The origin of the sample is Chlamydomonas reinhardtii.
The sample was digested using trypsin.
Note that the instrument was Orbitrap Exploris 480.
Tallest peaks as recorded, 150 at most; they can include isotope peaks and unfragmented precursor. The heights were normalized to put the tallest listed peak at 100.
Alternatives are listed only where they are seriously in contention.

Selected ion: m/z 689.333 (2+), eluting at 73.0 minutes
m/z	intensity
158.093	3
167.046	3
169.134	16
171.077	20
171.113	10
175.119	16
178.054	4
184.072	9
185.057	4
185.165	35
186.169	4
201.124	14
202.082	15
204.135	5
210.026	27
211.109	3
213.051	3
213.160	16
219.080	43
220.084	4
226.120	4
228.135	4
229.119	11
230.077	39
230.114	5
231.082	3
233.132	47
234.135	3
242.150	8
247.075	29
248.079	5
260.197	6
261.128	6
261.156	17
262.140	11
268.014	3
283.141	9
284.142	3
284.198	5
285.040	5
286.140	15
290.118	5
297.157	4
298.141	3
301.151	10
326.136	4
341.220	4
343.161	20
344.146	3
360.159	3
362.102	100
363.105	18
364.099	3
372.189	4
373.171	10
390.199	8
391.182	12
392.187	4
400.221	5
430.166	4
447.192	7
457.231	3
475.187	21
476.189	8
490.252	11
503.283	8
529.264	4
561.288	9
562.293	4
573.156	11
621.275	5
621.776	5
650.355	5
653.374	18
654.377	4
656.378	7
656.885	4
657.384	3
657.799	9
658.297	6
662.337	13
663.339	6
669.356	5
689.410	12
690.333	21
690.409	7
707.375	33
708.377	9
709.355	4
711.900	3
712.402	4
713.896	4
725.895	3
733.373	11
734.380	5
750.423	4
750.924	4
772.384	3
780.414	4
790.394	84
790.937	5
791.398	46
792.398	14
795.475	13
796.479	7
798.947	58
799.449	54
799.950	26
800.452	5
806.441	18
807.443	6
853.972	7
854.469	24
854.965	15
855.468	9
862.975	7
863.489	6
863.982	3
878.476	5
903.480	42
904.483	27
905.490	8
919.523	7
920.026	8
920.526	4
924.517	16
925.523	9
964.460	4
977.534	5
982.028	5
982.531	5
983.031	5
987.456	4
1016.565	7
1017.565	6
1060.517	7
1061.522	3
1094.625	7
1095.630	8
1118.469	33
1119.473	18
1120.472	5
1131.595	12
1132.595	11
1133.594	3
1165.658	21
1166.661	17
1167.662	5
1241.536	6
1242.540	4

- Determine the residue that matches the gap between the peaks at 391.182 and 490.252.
  With a residue mass of 99.068, valine (V) matches the gap of 99.070.

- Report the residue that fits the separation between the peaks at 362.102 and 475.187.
  Observed difference: 113.085. Matching residue: leucine or isoleucine (L/I). Residue mass: 113.084.

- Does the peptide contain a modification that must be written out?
  Negative.

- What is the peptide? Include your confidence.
  DMDLLGATAVEDK, 99%

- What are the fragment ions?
  a2 219.080; a2 M+1 220.084; GAT internal 230.114; LGA internal 242.150; b2 247.075; b2 M+1 248.079; y2 262.140; LLG internal 284.198; GATA internal 301.151; VED-H2O internal 326.136; VED internal 344.146; MDL internal 360.159; b3 362.102; b3 M+1 363.105; y3-H2O 373.171; y3 391.182; y3 M+1 392.187; a4 447.192; b4 475.187; b4 M+1 476.189; y4 490.252; y5 561.288; y5 M+1 562.293; y6 662.337; y6 M+1 663.339; y7 733.373; y7 M+1 734.380; y8-H2O 772.384; y8 790.394; y8 M+1 791.398; y8 M+2 792.398; y9 903.480; y9 M+1 904.483; y9 M+2 905.490; y10 1016.565; y10 M+1 1017.565; y11 1131.595; y11 M+1 1132.595; y11 M+2 1133.594